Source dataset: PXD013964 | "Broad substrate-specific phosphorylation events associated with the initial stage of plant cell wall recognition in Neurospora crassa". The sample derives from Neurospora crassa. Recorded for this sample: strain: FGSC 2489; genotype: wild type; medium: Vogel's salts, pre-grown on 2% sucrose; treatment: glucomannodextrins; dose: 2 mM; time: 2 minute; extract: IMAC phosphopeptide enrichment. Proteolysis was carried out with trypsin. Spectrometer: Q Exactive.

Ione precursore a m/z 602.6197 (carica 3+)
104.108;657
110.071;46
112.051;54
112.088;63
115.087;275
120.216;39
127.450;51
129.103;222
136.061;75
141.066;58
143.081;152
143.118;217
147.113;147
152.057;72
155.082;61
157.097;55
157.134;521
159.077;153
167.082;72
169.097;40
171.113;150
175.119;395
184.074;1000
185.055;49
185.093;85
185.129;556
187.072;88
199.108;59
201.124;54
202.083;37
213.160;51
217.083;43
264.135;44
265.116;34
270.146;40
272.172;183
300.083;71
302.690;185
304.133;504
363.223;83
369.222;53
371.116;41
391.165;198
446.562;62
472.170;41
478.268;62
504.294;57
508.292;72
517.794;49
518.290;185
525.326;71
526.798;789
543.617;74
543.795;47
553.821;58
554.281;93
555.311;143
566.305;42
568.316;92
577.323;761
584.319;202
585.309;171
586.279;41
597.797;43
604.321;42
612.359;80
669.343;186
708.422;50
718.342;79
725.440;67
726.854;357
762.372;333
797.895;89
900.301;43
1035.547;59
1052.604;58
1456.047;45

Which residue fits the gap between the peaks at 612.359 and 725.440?
The gap equals 113.081 and corresponds to leucine or isoleucine (L/I), which has a residue mass of 113.084.

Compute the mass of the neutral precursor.
1804.837 Da, calculated as (m/z − 1.00728) × 3.

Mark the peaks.
175.119 y1 +R | 272.172 y2 +P | 525.326 y4 +PR | 612.359 y5 +S | 725.440 y6 +L | 363.223 y6^2 | 478.268 y8^2 +TE | 1052.604 y9 +P | 526.798 y9^2 | 577.323 y10^2 +T | 718.342 y12^2 +S(+79.97)D | 185.129 b2 +LA | 508.292 y4-NH3 | 708.422 y6-NH3 | 1035.547 y9-NH3 | 517.794 y9-H2O^2 | 518.290 y9-NH3^2 | 568.316 y10-H2O^2 | 669.343 y12-H3PO4^2 | 726.854 y13-H3PO4^2 | 762.372 y14-H3PO4^2 | 797.895 y15-H3PO4^2 | 157.134 a2 | 115.087 internal AA-CO | 143.081 internal AA | 157.097 internal SP-CO | 159.077 internal AD-CO | 167.082 internal SP-H2O | 171.113 internal TP-CO | 185.093 internal SP | 187.072 internal AD | 199.108 internal TP | 201.124 internal LS | 217.083 internal DT | 112.088 Imm-R-NH3

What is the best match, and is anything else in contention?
{"LAADS(+79.97)DTPTELSPRPR": "85%", "LAADSDT(+79.97)PTELSPRPR": "15%"}
Positional isomers that this scan does not fully resolve.